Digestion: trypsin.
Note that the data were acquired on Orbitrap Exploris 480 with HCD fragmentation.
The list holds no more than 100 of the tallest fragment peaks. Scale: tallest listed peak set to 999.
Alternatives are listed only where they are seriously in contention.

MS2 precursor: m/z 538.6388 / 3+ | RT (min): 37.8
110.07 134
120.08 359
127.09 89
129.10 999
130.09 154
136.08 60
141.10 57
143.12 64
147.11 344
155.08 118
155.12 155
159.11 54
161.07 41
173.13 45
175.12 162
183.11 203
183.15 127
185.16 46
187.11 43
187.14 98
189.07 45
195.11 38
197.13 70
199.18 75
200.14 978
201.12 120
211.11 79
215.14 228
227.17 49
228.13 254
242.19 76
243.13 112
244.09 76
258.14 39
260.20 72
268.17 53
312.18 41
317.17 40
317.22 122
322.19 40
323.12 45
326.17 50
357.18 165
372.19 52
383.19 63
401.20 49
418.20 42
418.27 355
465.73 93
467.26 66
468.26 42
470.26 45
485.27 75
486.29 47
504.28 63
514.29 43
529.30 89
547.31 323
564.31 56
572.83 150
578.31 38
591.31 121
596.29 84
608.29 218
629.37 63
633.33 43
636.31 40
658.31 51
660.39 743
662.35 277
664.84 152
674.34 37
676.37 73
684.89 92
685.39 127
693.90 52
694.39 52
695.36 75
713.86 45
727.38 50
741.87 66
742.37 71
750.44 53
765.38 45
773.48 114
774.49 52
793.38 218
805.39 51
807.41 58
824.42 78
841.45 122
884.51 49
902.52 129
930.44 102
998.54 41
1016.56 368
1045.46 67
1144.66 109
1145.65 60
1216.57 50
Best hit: NLEIKNEILETGIK (very strong, 99%)
Theoretical neutral mass: 1612.9036 Da | Error: -5.6 ppm | Bonds covered: 13 of 13 | Neutral mass: 1612.895 Da
Annotation:
- 129.10: y1-H2O
- 130.09: y1-NH3
- 147.11: y1
- 159.11: y3++
- 199.18: internal-IL-CO
- 200.14: a2
- 201.12: y4-NH3++
- 211.11: b2-NH3
- 215.14: internal-LE-CO
- 227.17: internal-IL
- 228.13: b2
- 242.19: y2-H2O
- 243.13: internal-LE
- 244.09: internal-NE
- 260.20: y2
- 317.22: y3
- 322.19: y6-NH3++
- 357.18: b3
- 372.19: internal-KNE
- 401.20: internal-LETG
- 418.27: y4
- 470.26: b4
- 485.27: internal-EIKN
- 529.30: y5-H2O
- 547.31: y5
- 564.31: y10-NH3++
- 572.83: y10++
- 629.37: y11++
- 660.39: y6
- 684.89: y12-H2O++
- 685.39: y12-NH3++
- 693.90: y12++
- 694.39: b6-H2O
- 750.44: y13++
- 773.48: y7
- 824.42: b7-NH3
- 841.45: b7
- 884.51: y8-H2O
- 902.52: y8
- 998.54: y9-H2O
- 1016.56: y9
- 1144.66: y10
Probably mixed in: MGPLGLDHMASSIER (3+), giving y1 175.12, b2 189.07, y4 504.28, y5 591.31, y6 662.35, y7 793.38, y8 930.44